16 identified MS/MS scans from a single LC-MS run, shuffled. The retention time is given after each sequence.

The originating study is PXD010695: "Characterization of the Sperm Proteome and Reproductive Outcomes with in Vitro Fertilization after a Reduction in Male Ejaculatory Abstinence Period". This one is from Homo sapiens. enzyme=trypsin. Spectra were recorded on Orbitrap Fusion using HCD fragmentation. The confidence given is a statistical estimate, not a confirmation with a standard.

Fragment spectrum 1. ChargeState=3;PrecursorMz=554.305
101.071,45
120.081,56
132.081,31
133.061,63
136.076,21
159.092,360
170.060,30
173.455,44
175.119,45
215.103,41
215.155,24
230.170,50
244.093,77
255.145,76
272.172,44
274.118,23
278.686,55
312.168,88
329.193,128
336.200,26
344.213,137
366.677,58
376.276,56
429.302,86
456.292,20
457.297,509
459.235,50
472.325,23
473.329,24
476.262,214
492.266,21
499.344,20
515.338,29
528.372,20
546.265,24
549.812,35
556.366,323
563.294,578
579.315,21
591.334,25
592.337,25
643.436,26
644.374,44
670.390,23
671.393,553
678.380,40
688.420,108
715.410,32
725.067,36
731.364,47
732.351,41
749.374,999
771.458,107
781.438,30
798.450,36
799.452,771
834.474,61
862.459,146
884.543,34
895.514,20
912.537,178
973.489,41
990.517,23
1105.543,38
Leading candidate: [+229.1629]-NIVDQIWSFGPR
Assignment confidence: 99%
Annotated peaks: 101.07 = immonium Q, 120.08 = immonium F, 159.09 = immonium W, 175.12 = y(1), 215.10 = int VD, 230.17 = tag ion, 244.09 = int DQ, 255.15 = y(2)-NH3, 272.17 = y(2), 274.12 = int WS, 312.17 = y(3)-NH3, 329.19 = y(3), 344.21 = b(1), 366.68 = y(6)-NH3++, 429.30 = a(2), 457.30 = b(2), 459.24 = y(4)-NH3, 476.26 = y(4), 528.37 = a(3), 546.27 = y(5)-NH3, 556.37 = b(3), 563.29 = y(5), 671.39 = b(4), 731.36 = y(6)-H2O, 732.35 = y(6)-NH3, 749.37 = y(6), 771.46 = a(5), 781.44 = b(5)-H2O, 799.45 = b(5), 862.46 = y(7), 884.54 = a(6), 895.51 = b(6)-NH3, 912.54 = b(6), 973.49 = y(8)-NH3, 990.52 = y(8), 1105.54 = y(9)
RT: 34.0 min

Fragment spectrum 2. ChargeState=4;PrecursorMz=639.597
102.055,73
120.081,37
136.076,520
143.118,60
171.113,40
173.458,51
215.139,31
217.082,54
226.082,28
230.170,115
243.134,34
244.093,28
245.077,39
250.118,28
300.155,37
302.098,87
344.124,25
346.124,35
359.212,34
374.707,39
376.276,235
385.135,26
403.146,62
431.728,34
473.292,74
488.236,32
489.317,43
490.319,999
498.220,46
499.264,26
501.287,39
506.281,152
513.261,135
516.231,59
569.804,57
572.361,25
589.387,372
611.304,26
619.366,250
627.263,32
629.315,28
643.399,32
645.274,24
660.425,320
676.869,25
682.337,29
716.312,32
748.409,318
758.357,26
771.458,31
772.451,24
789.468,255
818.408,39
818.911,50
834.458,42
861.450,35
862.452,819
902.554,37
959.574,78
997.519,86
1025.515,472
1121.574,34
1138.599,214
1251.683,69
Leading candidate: [+229.1629]-EFLENYLLTDEGLEAVNK[+229.1629]
Assignment confidence: 99%
Annotated peaks: 102.06 = immonium E, 120.08 = immonium F, 136.08 = immonium Y, 143.12 = int GL-CO, 171.11 = int GL, 215.14 = int LT, 217.08 = int TD, 226.08 = int EN-H2O, 230.17 = tag ion, 243.13 = int LE, 244.09 = int EN, 245.08 = int DE, 300.16 = int EGL, 302.10 = int DEG, 346.12 = int TDE, 359.21 = b(1), 376.28 = y(1), 403.15 = int TDEG, 473.29 = y(2)-NH3, 490.32 = y(2), 506.28 = b(2), 572.36 = y(3)-NH3, 589.39 = y(3), 619.37 = b(3), 643.40 = y(4)-NH3, 660.43 = y(4), 748.41 = b(4), 771.46 = y(5)-H2O, 789.47 = y(5), 834.46 = a(5), 862.45 = b(5), 902.55 = y(6), 959.57 = y(7), 997.52 = a(6), 1025.52 = b(6), 1121.57 = b(7)-NH3, 1138.60 = b(7), 1251.68 = b(8)
RT: 34.4 min

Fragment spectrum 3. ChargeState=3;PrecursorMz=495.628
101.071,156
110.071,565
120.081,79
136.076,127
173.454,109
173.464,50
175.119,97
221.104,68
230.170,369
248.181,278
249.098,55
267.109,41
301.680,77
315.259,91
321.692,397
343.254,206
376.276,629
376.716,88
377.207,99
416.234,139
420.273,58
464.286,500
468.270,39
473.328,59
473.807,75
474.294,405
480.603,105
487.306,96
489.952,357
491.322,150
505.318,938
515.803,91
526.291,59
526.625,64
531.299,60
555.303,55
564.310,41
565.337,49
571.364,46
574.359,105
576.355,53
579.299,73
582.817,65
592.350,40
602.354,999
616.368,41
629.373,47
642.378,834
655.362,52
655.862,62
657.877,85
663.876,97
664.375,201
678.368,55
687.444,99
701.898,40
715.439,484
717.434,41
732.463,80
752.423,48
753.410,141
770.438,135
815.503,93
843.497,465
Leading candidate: [+229.1629]-LMQLQHEK[+229.1629]
Assignment confidence: 99%
Annotated peaks: 101.07 = immonium Q, 110.07 = immonium H, 230.17 = tag ion, 249.10 = int HE-H2O, 267.11 = int HE, 315.26 = a(1), 321.69 = y(3)++, 343.25 = b(1), 376.28 = y(1), 376.72 = y(4)-H2O++, 377.21 = y(4)-NH3++, 474.29 = b(2), 487.31 = y(2)-H2O, 489.95 = precursor-NH3+++, 505.32 = y(2), 555.30 = b(7)++, 574.36 = a(3), 602.35 = b(3), 642.38 = y(3), 687.44 = a(4), 715.44 = b(4), 752.42 = y(4)-H2O, 753.41 = y(4)-NH3, 770.44 = y(4), 815.50 = a(5), 843.50 = b(5)
RT: 19.8 min

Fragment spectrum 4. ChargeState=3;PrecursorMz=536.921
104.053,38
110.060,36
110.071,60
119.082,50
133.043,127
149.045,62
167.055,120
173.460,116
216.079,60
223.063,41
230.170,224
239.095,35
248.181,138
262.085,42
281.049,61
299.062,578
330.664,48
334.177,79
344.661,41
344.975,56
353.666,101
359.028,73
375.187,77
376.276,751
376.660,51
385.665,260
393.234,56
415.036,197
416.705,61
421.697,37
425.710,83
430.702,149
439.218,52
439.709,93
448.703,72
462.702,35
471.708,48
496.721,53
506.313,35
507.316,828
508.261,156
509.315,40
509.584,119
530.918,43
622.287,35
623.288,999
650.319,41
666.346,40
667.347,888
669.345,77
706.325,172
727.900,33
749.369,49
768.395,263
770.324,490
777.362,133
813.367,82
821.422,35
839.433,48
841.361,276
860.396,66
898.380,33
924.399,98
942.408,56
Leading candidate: [+229.1629]-YDDM[+15.9949]ATC[+57.0215]MK[+229.1629]
Assignment confidence: 99%
Annotated peaks: 104.05 = immonium M, 133.04 = immonium C(cam), 230.17 = tag ion, 262.09 = int TC[+57.0215], 334.18 = y(3)++, 376.28 = y(1), 393.23 = b(1), 507.32 = y(2), 508.26 = b(2), 530.92 = precursor-H2O+++, 623.29 = b(3), 650.32 = y(3)-NH3, 667.35 = y(3), 706.33 = b(4)-CH4SO, 768.40 = y(4), 770.32 = b(4), 777.36 = b(5)-CH4SO, 813.37 = a(5), 821.42 = y(5)-H2O, 839.43 = y(5), 841.36 = b(5), 924.40 = b(6)-H2O, 942.41 = b(6)
RT: 18.0 min

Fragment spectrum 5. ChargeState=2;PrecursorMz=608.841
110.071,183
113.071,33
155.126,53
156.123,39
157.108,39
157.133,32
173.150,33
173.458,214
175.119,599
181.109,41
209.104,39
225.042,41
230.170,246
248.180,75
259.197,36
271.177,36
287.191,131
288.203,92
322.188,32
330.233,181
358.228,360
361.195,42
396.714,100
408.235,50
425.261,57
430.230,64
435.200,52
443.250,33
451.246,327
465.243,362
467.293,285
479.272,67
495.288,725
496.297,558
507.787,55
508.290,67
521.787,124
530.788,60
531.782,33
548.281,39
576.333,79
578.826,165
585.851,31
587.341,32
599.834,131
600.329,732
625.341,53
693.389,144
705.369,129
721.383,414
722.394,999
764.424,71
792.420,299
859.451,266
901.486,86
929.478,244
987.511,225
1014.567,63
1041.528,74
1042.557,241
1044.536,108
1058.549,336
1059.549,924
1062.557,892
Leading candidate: [+229.1629]-GAHPEAHLR
Assignment confidence: 99%
Annotated peaks: 110.07 = immonium H, 157.11 = y(1)-H2O, 175.12 = y(1), 181.11 = int AH-CO, 209.10 = int AH, 230.17 = tag ion, 259.20 = a(1), 271.18 = y(2)-NH3, 287.19 = b(1), 288.20 = y(2), 322.19 = int AHL, 330.23 = a(2), 358.23 = b(2), 361.20 = b(5)++, 396.71 = b(6)++, 408.24 = y(3)-NH3, 425.26 = y(3), 430.23 = y(7)++, 435.20 = int AHPE, 465.24 = b(7)++, 467.29 = a(3), 479.27 = y(4)-NH3, 495.29 = b(3), 496.30 = y(4), 521.79 = b(8)++, 548.28 = int PEAHL, 599.83 = precursor-H2O++, 600.33 = precursor-NH3++, 625.34 = y(5), 693.39 = a(5), 705.37 = y(6)-NH3, 721.38 = b(5), 722.39 = y(6), 764.42 = a(6), 792.42 = b(6), 859.45 = y(7), 901.49 = a(7), 929.48 = b(7), 1014.57 = a(8), 1042.56 = b(8)
RT: 7.6 min

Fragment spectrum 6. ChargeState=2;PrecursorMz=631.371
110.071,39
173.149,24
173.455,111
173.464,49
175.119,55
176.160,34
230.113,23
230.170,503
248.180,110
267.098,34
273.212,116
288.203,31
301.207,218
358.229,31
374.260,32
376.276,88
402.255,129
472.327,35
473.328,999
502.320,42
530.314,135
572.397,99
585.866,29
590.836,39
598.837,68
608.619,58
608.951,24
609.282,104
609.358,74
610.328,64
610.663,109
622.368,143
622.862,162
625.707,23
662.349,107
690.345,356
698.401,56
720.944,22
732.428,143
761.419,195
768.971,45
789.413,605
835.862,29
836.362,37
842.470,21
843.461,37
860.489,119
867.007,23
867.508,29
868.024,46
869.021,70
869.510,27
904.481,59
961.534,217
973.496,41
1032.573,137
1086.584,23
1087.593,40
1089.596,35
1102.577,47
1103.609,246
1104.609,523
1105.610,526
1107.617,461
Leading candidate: [+229.1629]-ATQC[+57.0215]VPK[+229.1629]
Assignment confidence: 99%
Annotated peaks: 230.11 = int TQ, 230.17 = tag ion, 273.21 = a(1), 301.21 = b(1), 374.26 = a(2), 376.28 = y(1), 402.26 = b(2), 473.33 = y(2), 502.32 = a(3), 530.31 = b(3), 572.40 = y(3), 622.37 = precursor-H2O++, 622.86 = precursor-NH3++, 662.35 = a(4), 690.35 = b(4), 732.43 = y(4), 761.42 = a(5), 789.41 = b(5), 843.46 = y(5)-NH3, 860.49 = y(5), 961.53 = y(6)
RT: 14.1 min

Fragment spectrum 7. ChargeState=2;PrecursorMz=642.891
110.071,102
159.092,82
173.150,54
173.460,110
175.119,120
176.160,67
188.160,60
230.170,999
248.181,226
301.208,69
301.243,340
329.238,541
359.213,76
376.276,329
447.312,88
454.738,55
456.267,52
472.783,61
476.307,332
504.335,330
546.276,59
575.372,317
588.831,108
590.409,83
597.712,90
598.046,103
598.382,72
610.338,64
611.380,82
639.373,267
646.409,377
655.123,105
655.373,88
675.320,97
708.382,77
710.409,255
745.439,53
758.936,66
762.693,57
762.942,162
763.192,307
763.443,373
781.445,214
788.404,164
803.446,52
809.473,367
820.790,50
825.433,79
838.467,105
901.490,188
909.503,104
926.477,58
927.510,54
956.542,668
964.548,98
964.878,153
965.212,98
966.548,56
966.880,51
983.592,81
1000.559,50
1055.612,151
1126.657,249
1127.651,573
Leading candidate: [+229.1629]-VFYAAGAK[+229.1629]
Assignment confidence: 99%
Annotated peaks: 230.17 = tag ion, 301.24 = a(1), 329.24 = b(1), 376.28 = y(1), 447.31 = y(2), 476.31 = b(2), 504.34 = y(3), 575.37 = y(4), 611.38 = a(3), 639.37 = b(3), 646.41 = y(5), 710.41 = b(4), 781.45 = b(5), 809.47 = y(6), 838.47 = b(6), 909.50 = b(7), 956.54 = y(7)
RT: 22.9 min

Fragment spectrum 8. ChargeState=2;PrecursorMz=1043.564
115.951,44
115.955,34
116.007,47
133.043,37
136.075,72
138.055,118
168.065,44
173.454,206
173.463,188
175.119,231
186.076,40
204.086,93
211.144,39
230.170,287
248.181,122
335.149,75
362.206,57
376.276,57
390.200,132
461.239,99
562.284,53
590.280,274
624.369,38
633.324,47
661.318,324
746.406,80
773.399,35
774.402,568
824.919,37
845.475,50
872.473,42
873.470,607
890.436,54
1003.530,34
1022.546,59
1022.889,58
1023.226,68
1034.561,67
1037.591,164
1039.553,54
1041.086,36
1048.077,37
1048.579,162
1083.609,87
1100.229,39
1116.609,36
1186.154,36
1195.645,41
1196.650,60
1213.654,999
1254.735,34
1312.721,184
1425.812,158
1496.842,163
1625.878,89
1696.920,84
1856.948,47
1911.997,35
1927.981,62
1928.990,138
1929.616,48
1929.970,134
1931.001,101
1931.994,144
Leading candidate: [+229.1629]-C[+57.0215]AEALVPLLSNVNVSDR
Assignment confidence: 99%
Annotated peaks: 133.04 = immonium C(cam), 175.12 = y(1), 211.14 = int PL, 230.17 = tag ion, 362.21 = a(1), 390.20 = b(1), 461.24 = b(2), 562.28 = a(3), 590.28 = b(3), 624.37 = int PLLSNV, 633.32 = a(4), 661.32 = b(4), 746.41 = a(5), 774.40 = b(5), 845.48 = a(6), 873.47 = b(6), 890.44 = y(8), 1034.56 = precursor-H2O++, 1083.61 = b(8), 1116.61 = y(10), 1195.65 = y(11)-H2O, 1196.65 = y(11)-H2O M+1, 1213.65 = y(11), 1312.72 = y(12), 1425.81 = y(13), 1496.84 = b(12), 1625.88 = y(15), 1696.92 = y(16), 1912.00 = b(16)
RT: 32.5 min

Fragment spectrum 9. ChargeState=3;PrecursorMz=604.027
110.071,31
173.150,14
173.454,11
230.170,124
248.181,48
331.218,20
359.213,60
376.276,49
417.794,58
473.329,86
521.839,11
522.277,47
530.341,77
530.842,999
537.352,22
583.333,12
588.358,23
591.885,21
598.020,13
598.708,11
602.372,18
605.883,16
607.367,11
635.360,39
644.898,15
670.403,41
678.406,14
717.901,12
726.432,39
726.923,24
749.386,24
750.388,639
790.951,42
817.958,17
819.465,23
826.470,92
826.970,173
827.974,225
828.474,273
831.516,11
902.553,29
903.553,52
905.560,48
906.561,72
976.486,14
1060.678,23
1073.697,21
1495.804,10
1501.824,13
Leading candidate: [+229.1629]-EYIDPETK[+229.1629]K[+229.1629]
Assignment confidence: 99%
Annotated peaks: 230.17 = tag ion, 331.22 = a(1), 359.21 = b(1), 376.28 = y(1), 417.79 = y(3)++, 521.84 = y(5)-H2O++, 522.28 = b(2), 530.84 = y(5)++, 588.36 = y(6)++, 598.02 = precursor-H2O+++, 607.37 = a(3), 635.36 = b(3), 644.90 = y(7)++, 717.90 = b(8)++, 726.43 = y(8)++, 750.39 = b(4), 976.49 = b(6), 1060.68 = y(5)
RT: 19.2 min

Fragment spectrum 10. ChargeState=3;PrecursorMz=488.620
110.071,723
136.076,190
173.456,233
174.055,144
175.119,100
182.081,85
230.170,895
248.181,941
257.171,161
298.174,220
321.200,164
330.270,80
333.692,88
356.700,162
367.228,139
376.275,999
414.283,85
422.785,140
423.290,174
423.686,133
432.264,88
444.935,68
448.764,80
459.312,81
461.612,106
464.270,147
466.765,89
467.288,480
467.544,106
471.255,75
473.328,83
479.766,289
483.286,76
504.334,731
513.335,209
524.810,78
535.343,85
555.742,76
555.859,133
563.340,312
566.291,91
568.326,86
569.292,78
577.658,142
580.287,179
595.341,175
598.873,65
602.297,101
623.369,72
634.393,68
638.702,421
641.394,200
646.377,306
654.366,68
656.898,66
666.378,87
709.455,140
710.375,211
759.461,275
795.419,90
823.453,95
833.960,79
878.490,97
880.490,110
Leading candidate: [+229.1629]-AYVM[+15.9949]LHQK[+229.1629]
Assignment confidence: 99%
Annotated peaks: 110.07 = immonium H, 136.08 = immonium Y, 230.17 = tag ion, 321.20 = y(3)++, 376.28 = y(1), 464.27 = b(2), 467.29 = precursor-CH4SO+++, 504.33 = y(2), 535.34 = a(3), 563.34 = b(3), 641.39 = y(3), 646.38 = b(4)-CH4SO, 710.38 = b(4), 759.46 = b(5)-CH4SO, 823.45 = b(5)
RT: 16.7 min

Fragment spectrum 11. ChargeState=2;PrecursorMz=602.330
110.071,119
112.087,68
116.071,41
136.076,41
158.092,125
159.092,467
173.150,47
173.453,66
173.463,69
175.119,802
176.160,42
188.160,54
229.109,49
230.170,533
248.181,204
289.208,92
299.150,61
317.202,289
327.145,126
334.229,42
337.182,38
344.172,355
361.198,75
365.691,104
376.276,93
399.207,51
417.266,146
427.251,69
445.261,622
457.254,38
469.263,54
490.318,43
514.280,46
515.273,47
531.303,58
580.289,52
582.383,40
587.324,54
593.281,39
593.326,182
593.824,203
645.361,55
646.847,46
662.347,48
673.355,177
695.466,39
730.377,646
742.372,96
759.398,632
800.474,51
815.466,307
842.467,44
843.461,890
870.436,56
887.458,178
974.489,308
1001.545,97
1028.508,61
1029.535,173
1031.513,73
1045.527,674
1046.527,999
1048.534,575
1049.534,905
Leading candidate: [+229.1629]-SQPMGLWR
Assignment confidence: 99%
Annotated peaks: 112.09 = immonium R-NH3, 158.09 = y(1)-NH3, 159.09 = immonium W, 175.12 = y(1), 230.17 = tag ion, 289.21 = a(1), 317.20 = b(1), 344.17 = y(2)-NH3, 361.20 = y(2), 399.21 = int PMGL, 417.27 = a(2), 427.25 = b(2)-H2O, 445.26 = b(2), 457.25 = y(3)-NH3, 514.28 = y(4)-NH3, 531.30 = y(4), 593.33 = precursor-H2O++, 593.82 = precursor-H2O++ M+1, 645.36 = a(4), 662.35 = y(5), 673.36 = b(4), 730.38 = b(5), 742.37 = y(6)-NH3, 759.40 = y(6), 815.47 = a(6), 843.46 = b(6), 870.44 = y(7)-NH3, 887.46 = y(7), 1001.55 = a(7), 1029.54 = b(7)
RT: 23.5 min

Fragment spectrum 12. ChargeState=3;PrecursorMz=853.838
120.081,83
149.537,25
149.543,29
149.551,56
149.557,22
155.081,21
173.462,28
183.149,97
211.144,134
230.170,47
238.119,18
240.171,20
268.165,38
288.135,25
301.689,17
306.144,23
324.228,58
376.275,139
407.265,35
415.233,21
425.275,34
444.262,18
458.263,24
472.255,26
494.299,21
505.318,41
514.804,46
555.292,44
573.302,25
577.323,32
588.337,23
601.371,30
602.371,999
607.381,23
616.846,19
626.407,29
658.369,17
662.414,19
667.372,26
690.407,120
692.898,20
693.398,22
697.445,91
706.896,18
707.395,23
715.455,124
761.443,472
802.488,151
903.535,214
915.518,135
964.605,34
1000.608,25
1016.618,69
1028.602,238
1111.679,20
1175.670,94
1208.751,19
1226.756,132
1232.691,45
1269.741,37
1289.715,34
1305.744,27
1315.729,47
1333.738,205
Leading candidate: [+229.1629]-VM[+15.9949]TIAPGLFGTPLLTSLPEK[+229.1629]
Assignment confidence: 99%
Annotated peaks: 120.08 = immonium F, 155.08 = int PG, 183.15 = int PL-CO, 211.14 = int PL, 230.17 = tag ion, 268.17 = int PGL, 288.14 = int FGT-H2O, 301.69 = y(3)++, 306.14 = int FGT, 324.23 = int PLL, 376.28 = y(1), 415.23 = int PGLF, 425.28 = int TPLL, 458.26 = b(2)-H2O, 472.26 = int PGLFG, 505.32 = y(2), 573.30 = int PGLFGT, 577.32 = b(3), 602.37 = y(3), 626.41 = b(4)-CH4SO, 662.41 = a(4), 690.41 = b(4), 697.45 = y(4)-H2O, 715.46 = y(4), 761.44 = b(5), 802.49 = y(5), 903.54 = y(6), 915.52 = b(7), 964.61 = b(8)-CH4SO, 1000.61 = a(8), 1016.62 = y(7), 1028.60 = b(8), 1111.68 = b(9)-CH4SO, 1175.67 = b(9), 1208.75 = y(9)-H2O, 1226.76 = y(9), 1232.69 = b(10), 1269.74 = b(11)-CH4SO, 1305.74 = a(11), 1315.73 = b(11)-H2O, 1333.74 = b(11)
RT: 35.2 min

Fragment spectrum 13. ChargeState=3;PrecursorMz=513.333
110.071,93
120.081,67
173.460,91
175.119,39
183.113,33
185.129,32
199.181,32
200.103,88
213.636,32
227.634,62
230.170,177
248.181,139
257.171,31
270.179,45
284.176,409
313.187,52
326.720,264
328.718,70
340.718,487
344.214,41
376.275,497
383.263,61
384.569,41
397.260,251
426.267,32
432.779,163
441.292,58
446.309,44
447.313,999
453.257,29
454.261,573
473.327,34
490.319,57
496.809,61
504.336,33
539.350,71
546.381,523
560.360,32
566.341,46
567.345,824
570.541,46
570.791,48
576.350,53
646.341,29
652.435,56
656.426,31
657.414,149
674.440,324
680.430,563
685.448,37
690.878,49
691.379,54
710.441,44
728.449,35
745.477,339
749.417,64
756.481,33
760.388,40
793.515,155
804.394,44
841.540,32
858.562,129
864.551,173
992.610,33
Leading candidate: [+229.1629]-SHLIIAQVAK[+229.1629]
Assignment confidence: 99%
Annotated peaks: 110.07 = immonium H, 185.13 = int IA, 200.10 = int AQ, 227.63 = b(2)++, 230.17 = tag ion, 284.18 = b(3)++, 313.19 = int IAQ, 340.72 = b(4)++, 376.28 = y(1), 397.26 = b(5)++, 426.27 = a(2), 432.78 = b(6)++, 447.31 = y(2), 454.26 = b(2), 496.81 = b(7)++, 539.35 = a(3), 546.38 = y(3), 567.35 = b(3), 652.44 = a(4), 656.43 = y(4)-H2O, 657.41 = y(4)-NH3, 674.44 = y(4), 680.43 = b(4), 728.45 = y(5)-NH3, 745.48 = y(5), 793.52 = b(5), 841.54 = y(6)-NH3, 858.56 = y(6), 864.55 = b(6), 992.61 = b(7)
RT: 20.7 min

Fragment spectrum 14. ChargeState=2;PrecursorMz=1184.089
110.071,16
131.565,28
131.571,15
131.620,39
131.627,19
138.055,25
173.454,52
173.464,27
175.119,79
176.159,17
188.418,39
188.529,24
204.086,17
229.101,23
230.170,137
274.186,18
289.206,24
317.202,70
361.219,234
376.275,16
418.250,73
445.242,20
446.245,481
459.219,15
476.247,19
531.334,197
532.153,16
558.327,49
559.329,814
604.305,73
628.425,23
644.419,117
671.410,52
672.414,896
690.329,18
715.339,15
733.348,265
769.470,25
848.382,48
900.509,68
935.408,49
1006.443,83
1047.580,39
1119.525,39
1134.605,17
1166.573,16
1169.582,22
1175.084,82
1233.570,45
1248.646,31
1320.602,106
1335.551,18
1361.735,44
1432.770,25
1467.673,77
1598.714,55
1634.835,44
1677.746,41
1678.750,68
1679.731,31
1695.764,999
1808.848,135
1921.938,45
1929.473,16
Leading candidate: [+229.1629]-SEIIPMFSNLASDEQDSVR
Assignment confidence: 99%
Annotated peaks: 175.12 = y(1), 229.10 = int PM, 230.17 = tag ion, 274.19 = y(2), 289.21 = a(1), 317.20 = b(1), 361.22 = y(3), 418.25 = a(2), 446.25 = b(2), 459.22 = y(4)-NH3, 476.25 = y(4), 531.33 = a(3), 559.33 = b(3), 604.31 = y(5), 644.42 = a(4), 672.41 = b(4), 690.33 = int PMFSNL, 715.34 = y(6)-H2O, 733.35 = y(6), 769.47 = b(5), 848.38 = y(7), 900.51 = b(6), 935.41 = y(8), 1006.44 = y(9), 1047.58 = b(7), 1119.53 = y(10), 1134.61 = b(8), 1175.08 = precursor-H2O++, 1233.57 = y(11), 1248.65 = b(9), 1320.60 = y(12), 1361.74 = b(10), 1432.77 = b(11), 1467.67 = y(13), 1598.71 = y(14), 1634.84 = b(13), 1677.75 = y(15)-H2O, 1678.75 = y(15)-NH3, 1695.76 = y(15), 1808.85 = y(16), 1921.94 = y(17)
RT: 33.0 min

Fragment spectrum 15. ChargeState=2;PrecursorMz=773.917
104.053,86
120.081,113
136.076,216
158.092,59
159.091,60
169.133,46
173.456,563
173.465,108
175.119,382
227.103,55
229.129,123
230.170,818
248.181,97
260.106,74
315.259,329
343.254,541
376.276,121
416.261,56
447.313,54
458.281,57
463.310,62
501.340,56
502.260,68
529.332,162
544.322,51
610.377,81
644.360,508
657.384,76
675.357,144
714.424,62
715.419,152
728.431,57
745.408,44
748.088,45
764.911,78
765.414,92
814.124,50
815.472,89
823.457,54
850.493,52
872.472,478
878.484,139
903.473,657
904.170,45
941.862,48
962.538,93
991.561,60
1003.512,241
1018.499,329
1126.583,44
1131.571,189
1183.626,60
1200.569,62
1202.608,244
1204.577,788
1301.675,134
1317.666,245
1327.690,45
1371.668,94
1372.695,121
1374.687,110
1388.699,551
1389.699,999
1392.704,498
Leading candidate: [+229.1629]-LWDEVMQAVAR
Assignment confidence: 99%
Annotated peaks: 104.05 = immonium M, 158.09 = y(1)-NH3, 159.09 = immonium W, 175.12 = y(1), 229.13 = y(2)-NH3, 230.17 = tag ion, 260.11 = int MQ, 315.26 = a(1), 343.25 = b(1), 416.26 = y(4), 501.34 = a(2), 529.33 = b(2), 544.32 = y(5), 644.36 = b(3), 675.36 = y(6), 764.91 = precursor-H2O++, 765.41 = precursor-H2O++ M+1, 872.47 = b(5), 903.47 = y(8), 1003.51 = b(6), 1018.50 = y(9), 1131.57 = b(7), 1202.61 = b(8), 1204.58 = y(10), 1301.68 = b(9)
Probably mixed in: [+229.1629]-IDSGLYLGSGYFTAIQNLR [z=3] - 458.28 = b(2), 714.42 = y(6), 715.42 = b(5), 815.47 = y(7), 878.48 = b(6), 962.54 = y(8), 991.56 = b(7)
RT: 35.3 min

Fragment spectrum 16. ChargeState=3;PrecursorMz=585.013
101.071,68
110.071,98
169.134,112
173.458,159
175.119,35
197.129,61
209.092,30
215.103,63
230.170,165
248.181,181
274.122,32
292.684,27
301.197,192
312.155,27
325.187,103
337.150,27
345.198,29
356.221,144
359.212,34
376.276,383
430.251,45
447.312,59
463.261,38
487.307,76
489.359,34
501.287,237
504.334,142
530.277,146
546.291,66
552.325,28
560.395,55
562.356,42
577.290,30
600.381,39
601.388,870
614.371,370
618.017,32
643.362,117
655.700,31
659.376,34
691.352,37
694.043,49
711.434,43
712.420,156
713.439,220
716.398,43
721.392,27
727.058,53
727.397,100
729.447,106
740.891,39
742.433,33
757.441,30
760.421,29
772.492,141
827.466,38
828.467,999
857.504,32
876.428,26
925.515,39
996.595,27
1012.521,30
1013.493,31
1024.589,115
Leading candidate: [+229.1629]-EAAIVDPVQPQK[+229.1629]
Assignment confidence: 99%
Annotated peaks: 101.07 = immonium Q, 169.13 = int PV-CO, 197.13 = int PV, 215.10 = int VD, 230.17 = tag ion, 292.68 = y(3)-NH3++, 301.20 = y(3)++, 312.16 = int VDP, 325.19 = int PVQ, 359.21 = b(1), 376.28 = y(1), 430.25 = b(2), 487.31 = y(2)-NH3, 501.29 = b(3), 504.33 = y(2), 601.39 = y(3), 614.37 = b(4), 711.43 = y(4)-H2O, 712.42 = y(4)-NH3, 713.44 = b(5), 729.45 = y(4), 828.47 = b(6), 925.52 = b(7), 996.60 = a(8), 1024.59 = b(8)
RT: 21.4 min